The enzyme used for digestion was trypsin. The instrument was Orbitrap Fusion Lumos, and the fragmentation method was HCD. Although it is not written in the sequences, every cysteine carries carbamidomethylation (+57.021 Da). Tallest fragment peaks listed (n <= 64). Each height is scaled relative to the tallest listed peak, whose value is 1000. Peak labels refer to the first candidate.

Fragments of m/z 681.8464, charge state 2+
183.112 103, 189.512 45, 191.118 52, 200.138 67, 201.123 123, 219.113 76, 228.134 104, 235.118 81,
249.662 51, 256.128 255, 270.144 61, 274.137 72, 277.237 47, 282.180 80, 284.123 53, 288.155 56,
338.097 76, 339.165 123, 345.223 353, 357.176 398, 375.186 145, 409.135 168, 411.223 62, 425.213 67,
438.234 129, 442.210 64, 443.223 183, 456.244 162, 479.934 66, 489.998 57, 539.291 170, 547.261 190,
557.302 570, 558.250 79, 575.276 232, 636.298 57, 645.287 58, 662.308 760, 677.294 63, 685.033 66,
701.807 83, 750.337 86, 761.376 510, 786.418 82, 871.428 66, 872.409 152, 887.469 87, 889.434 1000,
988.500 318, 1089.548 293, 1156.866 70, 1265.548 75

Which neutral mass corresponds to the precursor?
1361.678 Da, from (m/z − 1.00728) × 2.

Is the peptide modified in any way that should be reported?
No modifications to list.

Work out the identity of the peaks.
575.276,y5
662.308,y6 +S
761.376,y7 +V
889.434,y8 +Q
988.500,y9 +V
1089.548,y10 +T
274.137,b3 +SSV
375.186,b4 +T
558.250,y5-NH3
645.287,y6-NH3
871.428,y8-H2O
872.409,y8-NH3
256.128,b3-H2O
357.176,b4-H2O
456.244,b5-H2O
183.112,VT-H2O internal
200.138,VQ-CO internal
201.123,VT internal
228.134,VQ internal
270.144,SVT-H2O internal
288.155,SVT internal

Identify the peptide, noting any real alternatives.
SSVTVQVSPTSDR (secure)

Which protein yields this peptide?
Aconitate hydratase, mitochondrial (CTHT_0048840, G0SB45, Chaetomium thermophilum), residues 536 to 548.